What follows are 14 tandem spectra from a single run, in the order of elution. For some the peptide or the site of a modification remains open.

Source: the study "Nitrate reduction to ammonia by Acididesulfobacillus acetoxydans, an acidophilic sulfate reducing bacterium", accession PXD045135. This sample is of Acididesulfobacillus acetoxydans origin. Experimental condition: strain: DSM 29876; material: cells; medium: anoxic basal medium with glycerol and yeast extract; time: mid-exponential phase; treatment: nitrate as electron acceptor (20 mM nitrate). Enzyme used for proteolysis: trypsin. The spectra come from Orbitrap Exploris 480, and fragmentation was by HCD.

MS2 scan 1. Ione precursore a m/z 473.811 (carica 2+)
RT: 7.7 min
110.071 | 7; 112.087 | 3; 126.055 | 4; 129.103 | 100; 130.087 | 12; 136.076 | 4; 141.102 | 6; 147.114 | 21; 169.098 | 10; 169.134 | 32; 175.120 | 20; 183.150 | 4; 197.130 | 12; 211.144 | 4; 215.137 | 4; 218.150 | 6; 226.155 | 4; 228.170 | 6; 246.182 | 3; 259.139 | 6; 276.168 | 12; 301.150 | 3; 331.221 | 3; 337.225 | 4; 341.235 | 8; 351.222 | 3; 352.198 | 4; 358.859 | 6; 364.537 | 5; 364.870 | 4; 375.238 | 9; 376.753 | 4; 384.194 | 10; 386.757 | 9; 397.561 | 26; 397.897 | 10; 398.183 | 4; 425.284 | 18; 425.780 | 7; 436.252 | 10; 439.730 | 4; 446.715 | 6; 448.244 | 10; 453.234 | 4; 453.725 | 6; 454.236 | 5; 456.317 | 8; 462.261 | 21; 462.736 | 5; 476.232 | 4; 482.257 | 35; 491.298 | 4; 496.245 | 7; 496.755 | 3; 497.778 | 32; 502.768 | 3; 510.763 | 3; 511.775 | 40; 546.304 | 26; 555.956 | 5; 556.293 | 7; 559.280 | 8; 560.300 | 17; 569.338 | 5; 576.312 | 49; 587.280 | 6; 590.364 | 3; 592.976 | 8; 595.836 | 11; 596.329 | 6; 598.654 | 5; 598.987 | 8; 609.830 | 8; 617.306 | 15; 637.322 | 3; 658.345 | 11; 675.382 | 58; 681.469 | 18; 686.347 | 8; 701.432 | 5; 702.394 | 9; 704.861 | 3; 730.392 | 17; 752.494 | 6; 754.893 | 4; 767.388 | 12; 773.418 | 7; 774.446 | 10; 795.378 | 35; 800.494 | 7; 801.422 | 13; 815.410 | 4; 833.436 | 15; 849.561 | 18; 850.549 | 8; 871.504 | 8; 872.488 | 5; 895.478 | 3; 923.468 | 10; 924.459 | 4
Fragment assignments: y1 at 147.114, y2 at 246.182, y4 at 456.317, y6 at 681.469, y6++ at 341.235, y7 at 752.494, y7++ at 376.753, y8 at 849.561, y8++ at 425.284, b5 at 491.298, b7 at 701.432, b7++ at 351.222, b8 at 800.494, y1-H2O at 129.103, y1-NH3 at 130.087, y2-H2O at 228.170
ID: PPAPKPIVK
Est. probability: 65%

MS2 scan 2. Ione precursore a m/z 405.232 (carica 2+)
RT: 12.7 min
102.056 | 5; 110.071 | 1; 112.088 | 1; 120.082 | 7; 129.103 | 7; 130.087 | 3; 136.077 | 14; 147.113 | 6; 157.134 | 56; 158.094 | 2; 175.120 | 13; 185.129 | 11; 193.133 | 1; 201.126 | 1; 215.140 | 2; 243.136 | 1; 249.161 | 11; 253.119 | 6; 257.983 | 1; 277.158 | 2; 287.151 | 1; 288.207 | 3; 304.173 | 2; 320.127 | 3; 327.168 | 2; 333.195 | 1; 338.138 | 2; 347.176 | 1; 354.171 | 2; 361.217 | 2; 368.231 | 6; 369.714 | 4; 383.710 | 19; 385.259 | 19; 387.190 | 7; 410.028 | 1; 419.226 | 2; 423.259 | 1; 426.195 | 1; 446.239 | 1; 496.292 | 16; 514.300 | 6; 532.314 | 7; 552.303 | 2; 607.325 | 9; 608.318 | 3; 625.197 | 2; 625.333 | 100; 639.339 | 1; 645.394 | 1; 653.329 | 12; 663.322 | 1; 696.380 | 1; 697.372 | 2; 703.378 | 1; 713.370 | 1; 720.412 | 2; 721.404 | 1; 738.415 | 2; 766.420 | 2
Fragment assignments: y1 at 175.120, y2 at 288.207, y3 at 385.259, y4 at 514.300, y5 at 625.333, y6 at 738.415, y6++ at 369.714, b2 at 185.129, y1-NH3 at 158.094, y3-NH3 at 368.231, y4-H2O at 496.292, y5-H2O at 607.325, y5-NH3 at 608.318, y6-H2O at 720.412, y6-NH3 at 721.404, a2 at 157.134, internal E(-18.01)EP-H2O at 320.127, internal E(-18.01)EP at 338.138, immonium E at 102.056, immonium R-NH3 at 112.088
ID: ALE(-18.01)EPLR
Est. probability: 65%
Close rivals: ALEE(-18.01)PLR (prob. 25%)

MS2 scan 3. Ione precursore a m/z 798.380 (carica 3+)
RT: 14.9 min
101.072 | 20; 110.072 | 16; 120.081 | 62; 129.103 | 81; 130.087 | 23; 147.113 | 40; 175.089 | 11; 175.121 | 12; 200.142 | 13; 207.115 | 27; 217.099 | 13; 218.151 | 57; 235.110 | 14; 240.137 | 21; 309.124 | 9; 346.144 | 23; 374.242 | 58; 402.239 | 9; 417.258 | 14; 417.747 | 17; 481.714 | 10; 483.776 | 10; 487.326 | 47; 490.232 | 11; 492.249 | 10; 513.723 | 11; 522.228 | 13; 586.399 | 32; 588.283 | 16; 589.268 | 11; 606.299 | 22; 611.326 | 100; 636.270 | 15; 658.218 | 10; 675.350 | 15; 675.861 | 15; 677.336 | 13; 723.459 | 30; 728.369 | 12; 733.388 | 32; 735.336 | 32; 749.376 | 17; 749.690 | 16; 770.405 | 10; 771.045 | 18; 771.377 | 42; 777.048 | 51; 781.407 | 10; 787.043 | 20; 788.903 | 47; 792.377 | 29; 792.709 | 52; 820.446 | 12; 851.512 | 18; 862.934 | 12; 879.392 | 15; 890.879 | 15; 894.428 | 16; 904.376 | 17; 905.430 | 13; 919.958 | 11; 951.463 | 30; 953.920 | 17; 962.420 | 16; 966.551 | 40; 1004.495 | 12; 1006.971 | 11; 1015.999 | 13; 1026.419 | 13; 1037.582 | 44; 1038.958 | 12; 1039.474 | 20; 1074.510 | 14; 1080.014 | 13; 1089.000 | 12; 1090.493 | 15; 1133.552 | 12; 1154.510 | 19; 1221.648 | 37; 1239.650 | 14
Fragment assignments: y1 at 147.113, y2 at 218.151, y4 at 374.242, y5 at 487.326, y6 at 586.399, y7 at 723.459, y8 at 851.512, y9 at 966.551, y9++ at 483.776, y10 at 1037.582, y11 at 1239.650, y16++ at 894.428, y17++ at 951.463, y18+++ at 677.336, y19++ at 1080.014, b2 at 235.110, b4 at 492.249, b5 at 606.299, b6 at 735.336, b8 at 879.392, b9 at 1026.419, b9++ at 513.723, b10 at 1154.510, b15++ at 904.376, b16++ at 953.920, b18++ at 1038.958, y1-H2O at 129.103, y1-NH3 at 130.087, y2-H2O at 200.142, y8-NH3++ at 417.747, y11-H2O at 1221.648, y11-H2O++ at 611.326, y12-H2O++ at 675.350, y12-NH3++ at 675.861, y13-NH3++ at 749.376, y18-NH3++ at 1006.971, b2-H2O at 217.099, b3-H2O at 346.144, b5-H2O at 588.283, b5-NH3 at 589.268, b10-CH4SO at 1090.493, a2 at 207.115, prec-CH4SO+++ at 777.048, prec-H2O+++ at 792.377, prec-NH3+++ at 792.709, immonium Q at 101.072, immonium H at 110.072, immonium F at 120.081
ID: FSEKNESGM(+15.99)QW(+15.99)ADQHVIGVAK
Est. probability: 90%
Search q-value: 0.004

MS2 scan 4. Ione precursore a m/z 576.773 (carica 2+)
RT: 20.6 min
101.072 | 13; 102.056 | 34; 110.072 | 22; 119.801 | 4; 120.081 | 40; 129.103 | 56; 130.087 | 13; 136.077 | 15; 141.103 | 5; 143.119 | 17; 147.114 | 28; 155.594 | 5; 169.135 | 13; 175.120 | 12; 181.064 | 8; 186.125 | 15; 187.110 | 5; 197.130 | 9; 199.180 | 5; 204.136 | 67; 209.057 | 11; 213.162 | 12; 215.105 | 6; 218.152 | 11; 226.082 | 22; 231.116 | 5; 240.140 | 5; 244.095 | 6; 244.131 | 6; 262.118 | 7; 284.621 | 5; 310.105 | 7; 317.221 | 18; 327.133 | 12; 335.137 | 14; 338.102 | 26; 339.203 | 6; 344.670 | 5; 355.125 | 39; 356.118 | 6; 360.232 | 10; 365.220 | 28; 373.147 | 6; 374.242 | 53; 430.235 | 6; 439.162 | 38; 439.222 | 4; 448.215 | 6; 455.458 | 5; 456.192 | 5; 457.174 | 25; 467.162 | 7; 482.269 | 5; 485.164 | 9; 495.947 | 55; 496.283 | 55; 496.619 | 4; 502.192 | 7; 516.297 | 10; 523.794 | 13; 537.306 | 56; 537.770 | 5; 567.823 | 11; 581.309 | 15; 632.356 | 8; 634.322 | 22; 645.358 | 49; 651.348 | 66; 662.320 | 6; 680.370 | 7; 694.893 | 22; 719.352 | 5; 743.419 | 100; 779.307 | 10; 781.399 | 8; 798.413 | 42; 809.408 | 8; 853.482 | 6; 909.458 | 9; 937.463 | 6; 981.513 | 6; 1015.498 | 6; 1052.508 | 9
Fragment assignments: y1 at 147.114, y2 at 204.136, y3 at 317.221, y4 at 374.242, y5 at 537.306, y6 at 651.348, y7 at 798.413, y8 at 909.458, b2 at 244.095, b3 at 355.125, b4 at 502.192, b6 at 779.307, y1-H2O at 129.103, y1-NH3 at 130.087, y2-H2O at 186.125, y2-NH3 at 187.110, y6-NH3 at 634.322, y7-NH3 at 781.399, b2-H2O at 226.082, b3-NH3 at 338.102, b4-NH3 at 485.164, a1 at 102.056, a3 at 327.133, internal FN at 262.118, internal NYG at 335.137, immonium F at 120.081, immonium Y at 136.077
ID: ENE(-18.01)FNYGLGK
Est. probability: 70%
Close rivals: E(-18.01)NEFNYGLGK (prob. 20%)

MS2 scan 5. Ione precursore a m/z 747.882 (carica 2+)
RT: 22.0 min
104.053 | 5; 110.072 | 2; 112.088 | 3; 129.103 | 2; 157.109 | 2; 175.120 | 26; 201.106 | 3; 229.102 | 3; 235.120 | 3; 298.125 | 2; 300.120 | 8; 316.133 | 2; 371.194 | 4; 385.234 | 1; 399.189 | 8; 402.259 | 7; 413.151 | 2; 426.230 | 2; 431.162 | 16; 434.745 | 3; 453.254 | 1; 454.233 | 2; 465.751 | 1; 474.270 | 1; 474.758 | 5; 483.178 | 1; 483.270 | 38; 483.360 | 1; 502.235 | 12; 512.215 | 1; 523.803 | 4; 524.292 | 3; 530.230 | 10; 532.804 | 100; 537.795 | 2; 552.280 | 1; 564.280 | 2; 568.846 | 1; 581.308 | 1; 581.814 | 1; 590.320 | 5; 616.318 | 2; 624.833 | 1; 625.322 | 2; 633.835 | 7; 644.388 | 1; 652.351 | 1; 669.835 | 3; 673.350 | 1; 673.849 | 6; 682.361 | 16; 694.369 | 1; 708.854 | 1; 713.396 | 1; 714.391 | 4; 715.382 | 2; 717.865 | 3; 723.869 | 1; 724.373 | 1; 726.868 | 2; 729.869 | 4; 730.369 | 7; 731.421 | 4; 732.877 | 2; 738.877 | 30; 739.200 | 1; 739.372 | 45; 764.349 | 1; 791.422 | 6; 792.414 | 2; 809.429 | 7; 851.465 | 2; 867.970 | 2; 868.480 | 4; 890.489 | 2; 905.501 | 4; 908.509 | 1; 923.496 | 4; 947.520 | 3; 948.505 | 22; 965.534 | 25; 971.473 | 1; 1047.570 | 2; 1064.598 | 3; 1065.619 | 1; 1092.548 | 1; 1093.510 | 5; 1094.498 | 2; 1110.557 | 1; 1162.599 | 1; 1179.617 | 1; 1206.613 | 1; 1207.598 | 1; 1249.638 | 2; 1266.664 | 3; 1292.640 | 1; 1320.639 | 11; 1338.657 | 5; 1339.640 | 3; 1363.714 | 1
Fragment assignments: y1 at 175.120, y3 at 402.259, y5 at 644.388, y6 at 731.421, y7 at 868.480, y7++ at 434.745, y8 at 965.534, y8++ at 483.270, y9 at 1064.598, y9++ at 532.804, y10 at 1179.617, y10++ at 590.320, y11 at 1266.664, y11++ at 633.835, y12 at 1363.714, y12++ at 682.361, b2 at 229.102, b3 at 316.133, b4 at 431.162, b5 at 530.230, b7 at 764.349, b10 at 1093.510, b12 at 1320.639, y1-H2O at 157.109, y3-NH3 at 385.234, y6-NH3 at 714.391, y7-NH3++ at 426.230, y8-H2O at 947.520, y8-NH3 at 948.505, y8-H2O++ at 474.270, y8-NH3++ at 474.758, y9-NH3 at 1047.570, y9-H2O++ at 523.803, y9-NH3++ at 524.292, y10-NH3 at 1162.599, y10-H2O++ at 581.308, y11-NH3 at 1249.638, y11-H2O++ at 624.833, y11-NH3++ at 625.322, y12-H2O++ at 673.350, y12-NH3++ at 673.849, b3-H2O at 298.125, b4-H2O at 413.151, b5-H2O at 512.215, a2 at 201.106, a5 at 502.235, prec-H2O++ at 738.877, prec-NH3++ at 739.372, internal PH at 235.120, internal PSD at 300.120, internal PSDV at 399.189, internal PHSLE at 564.280, immonium M at 104.053, immonium H at 110.072, immonium R-NH3 at 112.088, y10-H2O++ 13C at 581.814
ID: MPSDVPHSLEARR
Est. probability: 99%
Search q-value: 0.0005 | Termini: one end was not made by the enzyme

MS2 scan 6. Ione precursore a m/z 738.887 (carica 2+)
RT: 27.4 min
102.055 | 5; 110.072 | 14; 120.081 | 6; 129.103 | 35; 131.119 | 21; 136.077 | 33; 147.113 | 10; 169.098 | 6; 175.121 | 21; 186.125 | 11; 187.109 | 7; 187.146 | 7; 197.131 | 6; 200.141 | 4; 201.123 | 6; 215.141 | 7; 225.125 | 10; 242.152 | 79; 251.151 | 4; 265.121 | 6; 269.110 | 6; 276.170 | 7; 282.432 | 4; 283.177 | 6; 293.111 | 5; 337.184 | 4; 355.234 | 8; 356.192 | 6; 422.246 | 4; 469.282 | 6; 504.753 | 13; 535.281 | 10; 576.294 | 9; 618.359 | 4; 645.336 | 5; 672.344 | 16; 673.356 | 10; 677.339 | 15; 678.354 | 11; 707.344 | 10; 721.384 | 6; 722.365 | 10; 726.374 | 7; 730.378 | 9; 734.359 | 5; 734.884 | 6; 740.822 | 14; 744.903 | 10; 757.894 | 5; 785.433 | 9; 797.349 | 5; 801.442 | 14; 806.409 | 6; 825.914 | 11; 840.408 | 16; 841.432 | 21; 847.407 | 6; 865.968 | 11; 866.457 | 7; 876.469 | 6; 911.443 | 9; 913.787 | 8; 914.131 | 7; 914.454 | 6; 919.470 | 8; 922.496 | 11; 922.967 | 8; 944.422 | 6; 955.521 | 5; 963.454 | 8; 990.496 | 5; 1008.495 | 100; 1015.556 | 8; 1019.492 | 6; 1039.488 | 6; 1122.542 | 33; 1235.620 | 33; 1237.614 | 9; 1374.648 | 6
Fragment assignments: y1 at 175.121, y5 at 576.294, y6 at 677.339, y7 at 840.408, y8 at 911.443, y9 at 1008.495, y9++ at 504.753, y10 at 1122.542, y11 at 1235.620, b2 at 242.152, b3 at 355.234, b4 at 469.282, y9-H2O at 990.496, b2-NH3 at 225.125, prec-NH3++ at 730.378, internal PA at 169.098, internal YT at 265.121, immonium Y at 136.077
ID: LQLNPAYTGTWGR
Est. probability: 99%
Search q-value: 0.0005 | Termini: one end was not made by the enzyme

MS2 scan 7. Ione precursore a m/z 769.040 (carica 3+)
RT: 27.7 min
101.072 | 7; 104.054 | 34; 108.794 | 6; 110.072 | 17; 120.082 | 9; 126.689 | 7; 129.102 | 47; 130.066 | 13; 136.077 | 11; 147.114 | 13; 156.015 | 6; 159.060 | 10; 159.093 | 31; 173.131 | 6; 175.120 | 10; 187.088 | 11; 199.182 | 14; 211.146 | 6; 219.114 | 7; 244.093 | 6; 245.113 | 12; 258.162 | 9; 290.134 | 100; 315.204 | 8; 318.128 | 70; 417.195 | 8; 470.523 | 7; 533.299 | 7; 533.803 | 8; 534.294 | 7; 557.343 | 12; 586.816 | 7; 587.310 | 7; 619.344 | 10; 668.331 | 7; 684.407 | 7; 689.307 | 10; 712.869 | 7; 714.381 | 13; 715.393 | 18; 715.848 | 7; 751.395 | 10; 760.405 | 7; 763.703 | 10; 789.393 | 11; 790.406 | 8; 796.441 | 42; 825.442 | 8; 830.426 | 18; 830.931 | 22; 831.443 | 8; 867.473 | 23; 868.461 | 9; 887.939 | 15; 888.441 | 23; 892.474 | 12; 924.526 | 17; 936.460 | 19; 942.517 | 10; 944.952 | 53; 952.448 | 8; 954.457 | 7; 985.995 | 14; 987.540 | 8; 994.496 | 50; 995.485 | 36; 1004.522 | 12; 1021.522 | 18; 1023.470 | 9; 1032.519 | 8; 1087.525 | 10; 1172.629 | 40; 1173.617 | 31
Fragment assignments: y1 at 147.114, y7 at 796.441, y8 at 867.473, y9 at 1004.522, y11 at 1172.629, y11++ at 586.816, y15++ at 830.426, y16++ at 887.939, y17++ at 944.952, y18++ at 994.496, y19++ at 1087.525, b2 at 318.128, b3 at 417.195, y1-H2O at 129.102, a2 at 290.134, internal LP at 211.146, immonium M at 104.054, immonium H at 110.072, immonium F at 120.082, immonium Y at 136.077, immonium W at 159.093, y15++ 13C at 830.931, y16++ 13C at 888.441
ID: MWVNDYN(-17.03)NLPAHAPFGGYKK
Est. probability: 35%
Close rivals: MWVNDYNN(-17.03)LPAHAPFGGYKK (prob. 35%)

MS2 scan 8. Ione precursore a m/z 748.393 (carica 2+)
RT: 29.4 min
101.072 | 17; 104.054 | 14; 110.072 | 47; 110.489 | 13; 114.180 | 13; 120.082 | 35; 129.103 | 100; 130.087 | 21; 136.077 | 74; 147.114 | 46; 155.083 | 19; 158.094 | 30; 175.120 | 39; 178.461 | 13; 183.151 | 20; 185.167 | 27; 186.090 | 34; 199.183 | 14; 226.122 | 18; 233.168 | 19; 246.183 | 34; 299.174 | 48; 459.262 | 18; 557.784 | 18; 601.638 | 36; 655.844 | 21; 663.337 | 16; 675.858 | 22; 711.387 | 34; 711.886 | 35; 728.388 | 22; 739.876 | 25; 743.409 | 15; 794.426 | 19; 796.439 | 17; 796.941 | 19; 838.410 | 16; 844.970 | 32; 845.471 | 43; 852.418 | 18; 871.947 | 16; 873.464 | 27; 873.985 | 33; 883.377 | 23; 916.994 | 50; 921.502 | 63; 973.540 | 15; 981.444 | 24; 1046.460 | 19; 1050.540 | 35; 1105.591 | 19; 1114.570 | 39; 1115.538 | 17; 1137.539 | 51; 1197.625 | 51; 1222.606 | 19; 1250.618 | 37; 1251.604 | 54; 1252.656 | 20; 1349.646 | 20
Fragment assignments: y1 at 147.114, y2 at 246.183, y9 at 921.502, y10 at 1050.540, y11 at 1197.625, y12++ at 655.844, b2 at 186.090, b3 at 299.174, b9 at 981.444, b11 at 1137.539, b12 at 1250.618, b13 at 1349.646, y1-H2O at 129.103, y1-NH3 at 130.087, a2 at 158.094, prec-NH3++ at 739.876, immonium F at 120.082
ID: NALFEPSEAVGIVK plus a sodium ion in place of a proton (+21.982 Da), site not determined
Est. probability: 90%

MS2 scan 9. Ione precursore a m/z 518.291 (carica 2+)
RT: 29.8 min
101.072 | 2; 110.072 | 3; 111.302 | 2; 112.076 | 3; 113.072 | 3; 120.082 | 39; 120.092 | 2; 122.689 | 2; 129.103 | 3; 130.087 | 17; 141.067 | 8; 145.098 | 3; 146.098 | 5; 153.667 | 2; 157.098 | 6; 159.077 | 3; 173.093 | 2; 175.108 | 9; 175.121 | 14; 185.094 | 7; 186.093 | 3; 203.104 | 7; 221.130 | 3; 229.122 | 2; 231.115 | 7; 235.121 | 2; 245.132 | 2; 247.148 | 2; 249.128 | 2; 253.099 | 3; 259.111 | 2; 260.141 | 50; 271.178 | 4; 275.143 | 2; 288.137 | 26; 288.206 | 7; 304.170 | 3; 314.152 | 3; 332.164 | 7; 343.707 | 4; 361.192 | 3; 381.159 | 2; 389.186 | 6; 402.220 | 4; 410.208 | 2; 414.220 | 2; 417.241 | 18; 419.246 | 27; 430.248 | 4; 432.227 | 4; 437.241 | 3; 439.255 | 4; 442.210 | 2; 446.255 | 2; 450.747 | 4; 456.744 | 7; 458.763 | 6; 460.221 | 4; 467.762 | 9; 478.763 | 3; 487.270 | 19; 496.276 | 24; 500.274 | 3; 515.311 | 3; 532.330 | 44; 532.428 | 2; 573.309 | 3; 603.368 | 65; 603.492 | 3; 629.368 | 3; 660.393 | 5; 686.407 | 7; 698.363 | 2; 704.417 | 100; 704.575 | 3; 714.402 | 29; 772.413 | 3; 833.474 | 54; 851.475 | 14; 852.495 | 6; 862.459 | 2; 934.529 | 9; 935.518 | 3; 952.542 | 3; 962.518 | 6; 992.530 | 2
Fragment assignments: nothing assigned
ID: no confident match

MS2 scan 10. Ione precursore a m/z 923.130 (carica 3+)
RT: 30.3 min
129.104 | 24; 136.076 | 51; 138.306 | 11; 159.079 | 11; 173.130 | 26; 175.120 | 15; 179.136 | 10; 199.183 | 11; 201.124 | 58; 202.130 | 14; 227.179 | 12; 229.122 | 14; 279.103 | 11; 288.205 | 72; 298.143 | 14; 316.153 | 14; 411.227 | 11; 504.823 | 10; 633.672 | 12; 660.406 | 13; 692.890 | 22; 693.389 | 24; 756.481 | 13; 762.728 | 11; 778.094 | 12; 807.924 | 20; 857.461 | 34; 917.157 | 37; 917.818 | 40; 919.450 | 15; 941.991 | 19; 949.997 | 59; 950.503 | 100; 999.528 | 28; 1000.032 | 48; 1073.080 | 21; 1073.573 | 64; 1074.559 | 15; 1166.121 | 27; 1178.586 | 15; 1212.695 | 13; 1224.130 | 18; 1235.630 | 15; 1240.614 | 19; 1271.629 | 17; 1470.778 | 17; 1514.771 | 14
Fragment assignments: y1 at 175.120, y2 at 288.205, y12++ at 693.389, y14++ at 807.924, y15++ at 857.461, y16++ at 950.503, y17++ at 1000.032, y18++ at 1073.573, y20++ at 1166.121, b2 at 159.079, b22++ at 1240.614, y16-NH3++ at 941.991, internal DL-CO at 201.124, internal DL at 229.122, internal YD at 279.103, immonium Y at 136.076
ID: GTYDGQFVWVNDKAN(+0.98)DRIGQVDLR
Est. probability: 40%
Close rivals: GTYDGQFVWVNDKANDRIGQ(+0.98)VDLR (prob. 25%); GTYDGQFVWVN(+0.98)DKANDRIGQVDLR (prob. 15%)

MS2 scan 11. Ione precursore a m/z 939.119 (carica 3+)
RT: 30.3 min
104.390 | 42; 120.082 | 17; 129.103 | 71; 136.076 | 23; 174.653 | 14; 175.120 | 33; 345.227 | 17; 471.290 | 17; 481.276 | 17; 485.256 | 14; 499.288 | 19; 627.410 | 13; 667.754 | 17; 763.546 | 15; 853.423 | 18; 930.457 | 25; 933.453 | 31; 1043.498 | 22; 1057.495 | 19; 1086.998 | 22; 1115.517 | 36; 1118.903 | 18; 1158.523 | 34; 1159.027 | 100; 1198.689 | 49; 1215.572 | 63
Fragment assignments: y1 at 175.120, y3 at 485.256, y16++ at 1043.498, y17++ at 1086.998, y18++ at 1115.517, y19++ at 1159.027, y20++ at 1215.572, b5 at 499.288, b5-H2O at 481.276, prec-NH3+++ at 933.453, immonium F at 120.082, immonium Y at 136.076
ID: AGEKLSGSWTEVTPQ(+0.98)DRGWEDFYR
Est. probability: 75%

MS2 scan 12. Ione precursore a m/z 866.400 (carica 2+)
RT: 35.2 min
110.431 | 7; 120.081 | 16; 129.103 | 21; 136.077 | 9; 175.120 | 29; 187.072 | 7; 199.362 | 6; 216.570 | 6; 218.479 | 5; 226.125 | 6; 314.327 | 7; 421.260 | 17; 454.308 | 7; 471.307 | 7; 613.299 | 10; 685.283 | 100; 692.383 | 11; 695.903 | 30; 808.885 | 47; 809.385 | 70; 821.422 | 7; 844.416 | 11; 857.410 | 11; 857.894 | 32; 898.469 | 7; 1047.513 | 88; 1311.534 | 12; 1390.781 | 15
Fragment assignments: y1 at 175.120, y3 at 421.260, y6 at 692.383, y7 at 821.422, y9 at 1047.513, y14++ at 808.885, b2 at 187.072, b6 at 685.283, b12 at 1311.534, prec-H2O++ at 857.410, prec-NH3++ at 857.894, immonium F at 120.081, y14++ 13C at 809.385
ID: DALFTDPEEAAEFVR, carrying a sodium ion in place of a proton (+21.982 Da) at an undetermined site
Est. probability: 90%

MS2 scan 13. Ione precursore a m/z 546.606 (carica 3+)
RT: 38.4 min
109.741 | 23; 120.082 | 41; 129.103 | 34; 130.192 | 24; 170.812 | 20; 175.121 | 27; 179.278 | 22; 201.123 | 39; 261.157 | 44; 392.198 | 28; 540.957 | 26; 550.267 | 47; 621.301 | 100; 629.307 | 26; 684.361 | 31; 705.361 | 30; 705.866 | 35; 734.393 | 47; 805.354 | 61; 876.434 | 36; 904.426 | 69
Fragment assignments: y3 at 261.157, y4 at 392.198, y6 at 550.267, y7 at 621.301, y8 at 734.393, y15++ at 705.361, b9 at 805.354, b10 at 904.426, y1-H2O at 129.103, y15++ 13C at 705.866
ID: GGNPSALDAVIASAMGGK with a sodium ion in place of a proton (+21.982 Da) (unlocalised)
Est. probability: 40%

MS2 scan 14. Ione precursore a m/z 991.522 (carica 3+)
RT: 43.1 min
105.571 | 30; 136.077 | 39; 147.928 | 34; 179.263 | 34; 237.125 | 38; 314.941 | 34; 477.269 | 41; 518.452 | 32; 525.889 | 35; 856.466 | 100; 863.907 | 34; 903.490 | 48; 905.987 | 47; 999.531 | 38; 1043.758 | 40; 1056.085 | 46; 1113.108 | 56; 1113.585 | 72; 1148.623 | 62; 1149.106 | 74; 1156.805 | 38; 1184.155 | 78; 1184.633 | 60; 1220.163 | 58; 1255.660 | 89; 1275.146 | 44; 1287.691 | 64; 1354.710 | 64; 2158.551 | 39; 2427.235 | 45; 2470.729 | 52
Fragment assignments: nothing assigned
ID: unknown